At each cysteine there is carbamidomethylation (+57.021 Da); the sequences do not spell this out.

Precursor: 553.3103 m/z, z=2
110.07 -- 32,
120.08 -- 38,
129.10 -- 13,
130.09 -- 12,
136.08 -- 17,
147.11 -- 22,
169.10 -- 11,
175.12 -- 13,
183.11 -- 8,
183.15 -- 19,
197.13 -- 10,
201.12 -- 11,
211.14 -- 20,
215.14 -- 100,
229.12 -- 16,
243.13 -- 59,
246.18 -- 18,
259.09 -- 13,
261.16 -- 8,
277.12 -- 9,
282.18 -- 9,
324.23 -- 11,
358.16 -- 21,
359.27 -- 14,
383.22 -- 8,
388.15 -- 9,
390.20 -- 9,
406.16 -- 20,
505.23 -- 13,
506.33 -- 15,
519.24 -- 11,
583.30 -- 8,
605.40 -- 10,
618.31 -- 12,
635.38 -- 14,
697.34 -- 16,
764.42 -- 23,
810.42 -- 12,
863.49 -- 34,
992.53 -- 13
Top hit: LEVEEFLVK (prob. 99%)
PTMs: none
Molecular formula: C52H84N10O16
Calculated mass: 1104.6067 Da
Mass error: -0.6 ppm
Protein: PAX-interacting protein 1 (LOC118274592, A0A9R0DSY8)
Species: Spodoptera frugiperda
Neutral mass: 1104.606 Da
Peak labels:
215.14,a2
243.13,b2
120.08,imm(F)
863.49,y7
764.42,y6
147.11,y1
358.16,internal-EVE
406.16,internal-EEF
246.18,y2
229.12,internal-EV
506.33,y4
635.38,y5
359.27,y3
129.10,y1-H2O
505.23,internal-VEEF
259.09,internal-EE
992.53,y8
130.09,y1-NH3
201.12,internal-EV-CO
519.24,internal-EEFL
388.15,internal-EEF-H2O
390.20,internal-EFL
277.12,internal-EF
261.16,internal-FL

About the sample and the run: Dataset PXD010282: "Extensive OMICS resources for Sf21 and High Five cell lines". Organisms in this study: Spodoptera frugiperda and Trichoplusia ni. Sample conditions: strain: Sf21; material: cells; extract: tryptic peptides, high pH reversed-phase prefractionated; method: MaxQuant Andromeda peak list, HCD FTMS. Digested with trypsin. Multiply charged fragments may be listed at their singly charged m/z, since the data were charge-deconvoluted.